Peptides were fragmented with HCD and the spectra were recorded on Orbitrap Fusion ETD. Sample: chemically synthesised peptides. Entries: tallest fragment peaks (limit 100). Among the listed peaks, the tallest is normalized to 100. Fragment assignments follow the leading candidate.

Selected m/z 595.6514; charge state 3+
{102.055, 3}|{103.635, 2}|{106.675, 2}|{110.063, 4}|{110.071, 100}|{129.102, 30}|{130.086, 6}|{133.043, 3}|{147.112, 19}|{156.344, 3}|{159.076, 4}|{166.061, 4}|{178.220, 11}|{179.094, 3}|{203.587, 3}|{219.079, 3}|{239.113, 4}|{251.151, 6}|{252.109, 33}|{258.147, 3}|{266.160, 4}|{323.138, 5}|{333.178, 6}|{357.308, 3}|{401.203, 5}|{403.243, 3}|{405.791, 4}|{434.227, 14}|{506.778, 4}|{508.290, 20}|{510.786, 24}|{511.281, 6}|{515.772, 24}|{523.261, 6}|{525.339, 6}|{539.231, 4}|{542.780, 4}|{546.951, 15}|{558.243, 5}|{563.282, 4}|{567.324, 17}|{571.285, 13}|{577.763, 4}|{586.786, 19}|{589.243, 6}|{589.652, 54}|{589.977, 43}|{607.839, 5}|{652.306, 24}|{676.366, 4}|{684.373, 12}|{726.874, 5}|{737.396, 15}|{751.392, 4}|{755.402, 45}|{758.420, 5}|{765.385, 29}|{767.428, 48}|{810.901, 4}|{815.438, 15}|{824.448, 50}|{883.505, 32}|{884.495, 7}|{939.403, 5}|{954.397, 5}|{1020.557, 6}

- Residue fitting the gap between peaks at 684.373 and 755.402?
  Observed 71.029, residue mass 71.037, matched to alanine (A).

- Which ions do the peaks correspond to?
  147.112 → y1 +K
333.178 → y3 +GE
434.227 → y4 +T
571.285 → y5 +H
684.373 → y6 +I
755.402 → y7 +A
883.505 → y8 +K
1020.557 → y9 +H
510.786 → y9^2
567.324 → y10^2 +I
767.428 → y14^2
824.448 → y15^2 +N
252.109 → b2 +HN
523.261 → b5 +SAL
652.306 → b6 +E
765.385 → b7 +I
515.772 → b9^2 +HK
607.839 → b11^2 +AI
676.366 → b12^2 +H
726.874 → b13^2 +T
129.102 → y1-H2O
130.086 → y1-NH3
258.147 → y2-H2O
737.396 → y7-H2O
758.420 → y14-H2O^2
815.438 → y15-H2O^2
506.778 → b9-H2O^2
542.780 → b10-NH3^2
810.901 → b15-H2O^2
589.652 → parent-H2O^3
589.977 → parent-NH3^3
159.076 → int. SA
239.113 → int. HT
251.151 → int. IH
266.160 → int. HK
401.203 → int. SALE
508.290 → int. EIHK
102.055 → imm(E)
110.071 → imm(H)
511.281 → y9^2 isotope
884.495 → y8 isotope

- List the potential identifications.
  HNSALEIHKAIHTGEK (prob. 99%)

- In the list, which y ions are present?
  y1, y3, y4, y5, y6, y7, y8, y9, y10, y14 and y15.